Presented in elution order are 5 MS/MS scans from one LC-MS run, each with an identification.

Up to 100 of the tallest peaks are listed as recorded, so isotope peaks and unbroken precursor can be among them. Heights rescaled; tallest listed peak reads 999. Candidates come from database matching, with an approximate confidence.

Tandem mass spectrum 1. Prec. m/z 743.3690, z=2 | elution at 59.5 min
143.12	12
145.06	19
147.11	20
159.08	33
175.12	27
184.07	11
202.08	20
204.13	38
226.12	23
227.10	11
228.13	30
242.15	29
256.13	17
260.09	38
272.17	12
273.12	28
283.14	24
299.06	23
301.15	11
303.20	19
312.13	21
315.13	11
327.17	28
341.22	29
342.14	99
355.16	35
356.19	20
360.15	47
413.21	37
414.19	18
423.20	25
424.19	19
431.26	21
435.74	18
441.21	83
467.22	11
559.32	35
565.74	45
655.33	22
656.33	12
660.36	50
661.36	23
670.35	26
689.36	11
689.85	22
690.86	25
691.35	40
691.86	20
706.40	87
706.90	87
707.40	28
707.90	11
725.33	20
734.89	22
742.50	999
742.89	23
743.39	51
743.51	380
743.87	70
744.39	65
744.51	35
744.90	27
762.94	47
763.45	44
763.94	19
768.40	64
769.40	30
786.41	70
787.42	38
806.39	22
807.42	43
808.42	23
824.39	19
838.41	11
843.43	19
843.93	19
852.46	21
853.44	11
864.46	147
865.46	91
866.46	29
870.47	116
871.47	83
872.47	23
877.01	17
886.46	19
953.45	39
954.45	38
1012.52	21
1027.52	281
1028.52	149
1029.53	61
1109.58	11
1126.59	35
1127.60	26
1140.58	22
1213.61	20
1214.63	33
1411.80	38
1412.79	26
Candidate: SANSVYGFTGAQVGK
Assignment confidence: very strong, 99%
Lower-ranked matches: none
Interpreted peaks:
- y(1)+, 147.11
- y(2)+, 204.13
- y(3)+, 303.20
- y(4)+, 431.26
- y(6)+, 559.32
- y(7)+, 660.36
- y(9)+, 864.46
- y(10)+, 1027.52
- y(11)+, 1126.59
- y(12)+, 1213.61
- b(2)+, 159.08
- b(3)+, 273.12
- b(4)+, 360.15
- y(13)-H2O++, 655.33
- b(4)-H2O+, 342.14
- b(5)-H2O+, 441.21
- internal NSV-H2O, 283.14
- internal NSV, 301.15
- internal GAQV, 356.19
- y(9)+ isotope, 865.46
- y(9)+ 2nd isotope, 866.46
- y(10)+ isotope, 1028.52
- y(10)+ 2nd isotope, 1029.53
- y(11)+ isotope, 1127.60

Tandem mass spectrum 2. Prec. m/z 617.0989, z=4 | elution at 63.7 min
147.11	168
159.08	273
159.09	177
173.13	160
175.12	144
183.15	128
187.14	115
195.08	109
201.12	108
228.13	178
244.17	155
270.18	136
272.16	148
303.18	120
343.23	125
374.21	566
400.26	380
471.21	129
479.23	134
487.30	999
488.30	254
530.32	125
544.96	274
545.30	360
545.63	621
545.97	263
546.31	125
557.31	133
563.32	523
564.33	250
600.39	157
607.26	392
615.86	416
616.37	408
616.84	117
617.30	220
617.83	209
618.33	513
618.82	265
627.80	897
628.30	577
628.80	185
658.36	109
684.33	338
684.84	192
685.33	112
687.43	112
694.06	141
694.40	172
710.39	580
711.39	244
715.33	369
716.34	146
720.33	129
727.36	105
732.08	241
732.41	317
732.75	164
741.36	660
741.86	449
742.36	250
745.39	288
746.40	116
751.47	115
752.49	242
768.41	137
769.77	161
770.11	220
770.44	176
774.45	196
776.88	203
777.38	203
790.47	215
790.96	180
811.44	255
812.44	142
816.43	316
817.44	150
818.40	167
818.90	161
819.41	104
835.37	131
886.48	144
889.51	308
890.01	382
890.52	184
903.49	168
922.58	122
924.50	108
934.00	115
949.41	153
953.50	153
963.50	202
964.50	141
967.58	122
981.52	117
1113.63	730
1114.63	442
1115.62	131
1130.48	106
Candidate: SALNSSKPTPQLKPIESSILAQR
Assignment confidence: very strong, 99%
Lower-ranked matches: none
Interpreted peaks:
- y(1)+, 175.12
- y(2)+, 303.18
- y(3)+, 374.21
- y(4)+, 487.30
- y(5)+, 600.39
- y(7)+, 774.45
- y(8)+, 903.49
- y(10)+, 1113.63
- y(10)++, 557.31
- y(14)++, 790.47
- y(16)++, 889.51
- y(19)+++, 694.06
- y(20)+++, 732.08
- y(21)+++, 769.77
- b(2)+, 159.08
- b(3)+, 272.16
- b(18)-H2O++, 924.50
- b(19)-NH3++, 981.52
- a(3)+, 244.17
- y(4)+ isotope, 488.30
- y(19)+++ isotope, 694.40
- y(20)+++ isotope, 732.41
- y(20)+++ 2nd isotope, 732.75
- y(21)+++ isotope, 770.11
- y(21)+++ 2nd isotope, 770.44
- y(16)++ isotope, 890.01
- y(16)++ 2nd isotope, 890.52
- y(10)+ isotope, 1114.63
- y(10)+ 2nd isotope, 1115.62

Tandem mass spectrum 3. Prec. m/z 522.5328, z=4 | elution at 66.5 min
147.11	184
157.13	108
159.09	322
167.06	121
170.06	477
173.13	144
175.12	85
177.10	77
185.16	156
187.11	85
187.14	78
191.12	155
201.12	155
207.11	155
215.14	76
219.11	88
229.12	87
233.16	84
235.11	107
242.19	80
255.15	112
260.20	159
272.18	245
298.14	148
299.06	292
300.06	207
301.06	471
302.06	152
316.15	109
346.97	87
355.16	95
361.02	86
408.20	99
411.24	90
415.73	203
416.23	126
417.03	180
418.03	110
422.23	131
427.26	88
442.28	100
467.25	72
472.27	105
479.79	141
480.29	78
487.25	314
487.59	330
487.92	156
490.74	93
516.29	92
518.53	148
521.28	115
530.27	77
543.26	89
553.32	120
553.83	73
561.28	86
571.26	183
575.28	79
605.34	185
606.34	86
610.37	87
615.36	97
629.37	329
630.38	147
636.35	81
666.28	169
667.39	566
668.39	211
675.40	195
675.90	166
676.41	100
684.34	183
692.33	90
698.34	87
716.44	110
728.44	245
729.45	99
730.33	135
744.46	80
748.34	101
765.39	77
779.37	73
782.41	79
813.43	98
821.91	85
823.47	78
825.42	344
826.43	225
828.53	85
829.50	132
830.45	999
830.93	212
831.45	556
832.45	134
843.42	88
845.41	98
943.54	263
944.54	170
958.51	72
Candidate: WIKPGAEQSFLYGNHVLK
Assignment confidence: strong, 90%
Lower-ranked matches: none
Interpreted peaks:
- y(1)+, 147.11
- y(2)+, 260.20
- y(5)+, 610.37
- y(6)+, 667.39
- y(7)+, 830.45
- y(7)++, 415.73
- y(8)+, 943.54
- y(8)++, 472.27
- b(7)+, 782.41
- y(2)-H2O+, 242.19
- y(7)-NH3+, 813.43
- y(15)-NH3++, 821.91
- b(3)-NH3+, 411.24
- b(6)-NH3+, 636.35
- b(7)-NH3+, 765.39
- b(9)-NH3++, 490.74
- a(2)+, 272.18
- internal PGAE, 355.16
- internal GNHV, 408.20
- imm. W, 159.09
- y(7)++ isotope, 416.23
- y(6)+ isotope, 668.39
- y(7)+ isotope, 831.45
- y(7)+ 2nd isotope, 832.45
- y(8)+ isotope, 944.54

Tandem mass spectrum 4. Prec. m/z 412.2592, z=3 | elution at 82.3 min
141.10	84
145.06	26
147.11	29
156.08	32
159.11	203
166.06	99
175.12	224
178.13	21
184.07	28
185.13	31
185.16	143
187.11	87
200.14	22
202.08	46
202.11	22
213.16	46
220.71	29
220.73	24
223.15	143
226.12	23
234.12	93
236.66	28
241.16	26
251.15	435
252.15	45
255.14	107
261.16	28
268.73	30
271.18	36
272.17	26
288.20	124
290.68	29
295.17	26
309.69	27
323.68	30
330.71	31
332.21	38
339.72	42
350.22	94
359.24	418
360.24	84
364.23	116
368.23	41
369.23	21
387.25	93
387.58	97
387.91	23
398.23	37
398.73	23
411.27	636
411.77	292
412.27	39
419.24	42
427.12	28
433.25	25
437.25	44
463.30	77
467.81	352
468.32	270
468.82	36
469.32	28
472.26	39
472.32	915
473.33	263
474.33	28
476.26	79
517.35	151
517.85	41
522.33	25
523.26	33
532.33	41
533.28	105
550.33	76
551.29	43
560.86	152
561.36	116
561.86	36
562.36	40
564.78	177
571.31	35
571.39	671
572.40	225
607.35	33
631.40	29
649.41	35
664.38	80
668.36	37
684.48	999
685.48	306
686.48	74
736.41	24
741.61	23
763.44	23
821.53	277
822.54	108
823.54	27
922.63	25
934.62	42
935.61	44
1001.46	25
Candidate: GGSVLHLVLALR
Assignment confidence: very strong, 99%
Lower-ranked matches: none
Interpreted peaks:
- y(1)+, 175.12
- y(2)+, 288.20
- y(3)+, 359.24
- y(4)+, 472.32
- y(4)++, 236.66
- y(5)+, 571.39
- y(6)+, 684.48
- y(7)+, 821.53
- y(8)+, 934.62
- y(8)++, 467.81
- y(9)++, 517.35
- y(10)++, 560.86
- b(3)+, 202.08
- b(6)+, 551.29
- b(7)+, 664.38
- b(8)+, 763.44
- y(2)-NH3+, 271.18
- b(3)-H2O+, 184.07
- b(6)-H2O+, 533.28
- b(7)-H2O++, 323.68
- internal GS, 145.06
- internal SV-CO, 159.11
- internal LA, 185.13
- internal VL-CO, 185.16
- internal SV, 187.11
- internal VL, 213.16
- internal LH-CO, 223.15
- internal LH, 251.15
- internal VLH, 350.22
- internal LHL, 364.23
- internal SVLH, 437.25
- internal VLHL, 463.30
- internal LH isotope, 252.15
- y(3)+ isotope, 360.24
- y(8)++ isotope, 468.32
- y(8)++ 2nd isotope, 468.82
- y(8)++ 3rd isotope, 469.32
- y(4)+ isotope, 473.33
- y(4)+ 2nd isotope, 474.33
- y(10)++ isotope, 561.36
- y(10)++ 2nd isotope, 561.86
- y(10)++ 3rd isotope, 562.36
- y(5)+ isotope, 572.40
- y(6)+ isotope, 685.48
- y(6)+ 2nd isotope, 686.48
- y(7)+ isotope, 822.54
- y(7)+ 2nd isotope, 823.54

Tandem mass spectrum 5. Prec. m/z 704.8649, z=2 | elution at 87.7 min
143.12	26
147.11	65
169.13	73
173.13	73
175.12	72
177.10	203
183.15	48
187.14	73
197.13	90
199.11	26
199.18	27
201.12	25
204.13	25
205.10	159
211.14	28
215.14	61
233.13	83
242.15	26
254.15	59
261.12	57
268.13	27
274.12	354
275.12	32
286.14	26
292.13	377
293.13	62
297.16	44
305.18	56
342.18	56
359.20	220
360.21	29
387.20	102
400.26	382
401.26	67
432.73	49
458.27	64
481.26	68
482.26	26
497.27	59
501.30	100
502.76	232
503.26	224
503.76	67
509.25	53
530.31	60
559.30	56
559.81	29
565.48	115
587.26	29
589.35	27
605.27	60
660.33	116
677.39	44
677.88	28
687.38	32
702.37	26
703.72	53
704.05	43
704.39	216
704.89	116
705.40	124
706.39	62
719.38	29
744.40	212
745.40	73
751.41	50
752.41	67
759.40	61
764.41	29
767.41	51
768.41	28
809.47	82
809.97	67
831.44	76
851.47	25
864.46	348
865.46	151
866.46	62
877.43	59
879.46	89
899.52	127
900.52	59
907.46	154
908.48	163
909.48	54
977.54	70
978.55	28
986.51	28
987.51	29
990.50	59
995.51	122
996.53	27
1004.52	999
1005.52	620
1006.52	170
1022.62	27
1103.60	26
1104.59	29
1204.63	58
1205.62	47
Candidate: GFSLPYGWTPGVK
Assignment confidence: very strong, 99%
Lower-ranked matches: none
Interpreted peaks:
- y(1)+, 147.11
- y(4)+, 400.26
- y(5)+, 501.30
- y(6)+, 687.38
- y(7)+, 744.40
- y(8)+, 907.46
- y(9)+, 1004.52
- y(9)++, 502.76
- y(10)++, 559.30
- y(11)+, 1204.63
- b(2)+, 205.10
- b(3)+, 292.13
- y(9)-H2O+, 986.51
- b(3)-H2O+, 274.12
- b(4)-H2O+, 387.20
- a(2)+, 177.10
- internal SL-CO, 173.13
- internal LP-CO, 183.15
- internal TP, 199.11
- internal SL, 201.12
- internal LP, 211.14
- internal PY-CO, 233.13
- internal PGV, 254.15
- internal PY, 261.12
- internal PYGWT, 605.27
- b(3)-H2O+ isotope, 275.12
- b(3)+ isotope, 293.13
- y(4)+ isotope, 401.26
- y(9)++ isotope, 503.26
- y(9)++ 2nd isotope, 503.76
- y(10)++ isotope, 559.81
- y(7)+ isotope, 745.40
- y(9)-H2O+ isotope, 987.51
- y(9)+ isotope, 1005.52
- y(9)+ 2nd isotope, 1006.52

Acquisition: The sample originates from Homo sapiens. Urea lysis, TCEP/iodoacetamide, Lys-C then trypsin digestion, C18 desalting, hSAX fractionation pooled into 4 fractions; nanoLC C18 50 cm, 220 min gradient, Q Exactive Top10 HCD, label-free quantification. Conditions of this sample: strain: NB4; material: cells; medium: RPMI-1640; method: label-free nanoLC-MS/MS, Q Exactive, Top10 HCD. How were the ions fragmented? By HCD.